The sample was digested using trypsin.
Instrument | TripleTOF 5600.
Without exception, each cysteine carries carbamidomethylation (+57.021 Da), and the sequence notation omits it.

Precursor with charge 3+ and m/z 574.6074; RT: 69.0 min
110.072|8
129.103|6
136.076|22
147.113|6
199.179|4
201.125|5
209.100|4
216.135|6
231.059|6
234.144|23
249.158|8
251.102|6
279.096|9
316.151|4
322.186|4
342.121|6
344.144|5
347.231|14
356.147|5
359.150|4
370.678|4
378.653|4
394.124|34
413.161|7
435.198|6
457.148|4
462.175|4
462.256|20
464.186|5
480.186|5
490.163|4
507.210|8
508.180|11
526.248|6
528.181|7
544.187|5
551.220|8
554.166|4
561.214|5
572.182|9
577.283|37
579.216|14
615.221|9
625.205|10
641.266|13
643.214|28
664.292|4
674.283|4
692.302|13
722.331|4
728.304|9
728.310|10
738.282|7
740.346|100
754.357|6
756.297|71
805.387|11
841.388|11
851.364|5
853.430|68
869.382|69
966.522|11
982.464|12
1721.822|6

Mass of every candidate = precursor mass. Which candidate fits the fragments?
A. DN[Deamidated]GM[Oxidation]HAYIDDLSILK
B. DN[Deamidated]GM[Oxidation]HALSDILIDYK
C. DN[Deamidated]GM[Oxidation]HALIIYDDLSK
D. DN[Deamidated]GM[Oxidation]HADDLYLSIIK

It's C: DN[Deamidated]GM[Oxidation]HALIIYDDLSK.

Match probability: 90%
Not ruled out: DN[Deamidated]GMH[Oxidation]ALIIYDDLSK, 5%
Annotated peaks for the first candidate: y6 = 740.346; b7 = 756.297; b8 = 869.382; y7 = 853.430; y5 = 577.283; int(YDD) = 394.124; b6 = 643.214; y2 = 234.144; immonium Y = 136.076; y4 = 462.256; b6-CH4SO = 579.216; y3 = 347.231; b7-CH4SO = 692.302; b9 = 982.464; a8 = 841.388; y8 = 966.522; b8-CH4SO = 805.387; b5-CH4SO = 508.180; b6-H2O = 625.205; int(YD) = 279.096; a6 = 615.221; b5 = 572.182; a7 = 728.304; int(IYDD) = 507.210; immonium H = 110.072; b7-H2O = 738.282; int(GM[Oxidation]HA) = 413.161; int(YD-CO) = 251.102; y1-H2O = 129.103; b2 = 231.059; int(GM[Oxidation]H) = 342.121; y1 = 147.113; b8++ = 435.198; y2-H2O = 216.135; b8-H2O = 851.364; a5 = 544.187; int(DDL) = 344.144; int(LS) = 201.125; int(N[Deamidated]GM[Oxidation]H) = 457.148; y6-H2O = 722.331; int(DLS) = 316.151; b7++ = 378.653; y6++ = 370.678; int(HAL) = 322.186; b5-H2O = 554.166